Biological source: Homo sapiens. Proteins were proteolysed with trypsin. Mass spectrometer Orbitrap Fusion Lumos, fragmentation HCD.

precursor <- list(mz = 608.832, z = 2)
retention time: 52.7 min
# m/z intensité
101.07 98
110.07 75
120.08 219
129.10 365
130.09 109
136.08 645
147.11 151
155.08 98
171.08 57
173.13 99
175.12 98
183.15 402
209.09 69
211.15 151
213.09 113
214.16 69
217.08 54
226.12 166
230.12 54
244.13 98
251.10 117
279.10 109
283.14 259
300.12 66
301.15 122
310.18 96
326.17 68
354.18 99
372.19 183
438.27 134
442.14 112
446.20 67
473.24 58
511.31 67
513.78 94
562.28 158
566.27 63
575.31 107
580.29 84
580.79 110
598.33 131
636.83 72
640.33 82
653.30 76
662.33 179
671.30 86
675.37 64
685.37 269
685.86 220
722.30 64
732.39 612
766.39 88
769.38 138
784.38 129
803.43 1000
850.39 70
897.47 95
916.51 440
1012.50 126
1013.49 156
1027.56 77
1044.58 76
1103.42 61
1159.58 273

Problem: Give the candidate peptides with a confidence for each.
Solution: ATQIAGLNC(cam)LR [very high]

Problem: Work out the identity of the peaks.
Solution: 101.07 [imm Q] | 155.08 [b2-H2O] | 175.12 [y1] | 283.14 [b3-H2O] | 301.15 [b3] | 562.28 [y4] | 675.37 [y5] | 732.39 [y6] | 803.43 [y7] | 916.51 [y8] | 1027.56 [y9-NH3] | 1044.58 [y9]

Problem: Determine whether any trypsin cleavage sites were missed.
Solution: No missed cleavages.

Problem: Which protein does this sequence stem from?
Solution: Heat shock 70 kDa protein 4 (HSPA4, P34932), residues 159 to 169.

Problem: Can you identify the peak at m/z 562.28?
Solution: m/z 562.28 corresponds to y4, i.e. the last 4 residues (NCLR), charge 1+.